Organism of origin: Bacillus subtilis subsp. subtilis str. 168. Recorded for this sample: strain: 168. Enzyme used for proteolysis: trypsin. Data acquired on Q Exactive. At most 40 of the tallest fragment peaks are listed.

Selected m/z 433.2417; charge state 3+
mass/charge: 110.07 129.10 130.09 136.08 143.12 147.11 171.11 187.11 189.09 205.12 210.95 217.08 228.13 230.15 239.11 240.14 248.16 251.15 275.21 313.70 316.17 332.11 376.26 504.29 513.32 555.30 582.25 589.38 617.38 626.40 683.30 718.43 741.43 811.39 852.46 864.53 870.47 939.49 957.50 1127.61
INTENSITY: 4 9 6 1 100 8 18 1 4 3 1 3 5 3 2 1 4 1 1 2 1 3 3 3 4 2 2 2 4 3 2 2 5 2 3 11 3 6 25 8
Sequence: GLGISEDLHTKK (99%)
Modified residues: none; Elemental formula: C56H96N16O19; Theoretical neutral mass: 1296.7038 Da; Mass error: -0.4 ppm; Explained intensity: 85%; Bonds covered: 10 of 11; Precursor neutral mass: 1296.703 Da
Peak assignments: H immonium (110.07), y_1-H2O (129.10), y_1-NH3 (130.09), a_2 (143.12), y_1 (147.11), b_2 (171.11), int(SE-CO) (189.09), int(SE) (217.08), b_3 (228.13), int(TK) (230.15), int(HT) (239.11), int(LH) (251.15), y_2 (275.21), y_5++ (313.70), int(SED) (332.11), y_3 (376.26), y_4 (513.32), y_10-H2O++ (555.30), y_5 (626.40), y_6 (741.43), y_7-H2O (852.46), y_7 (870.47), y_8-H2O (939.49), y_8 (957.50), y_10 (1127.61)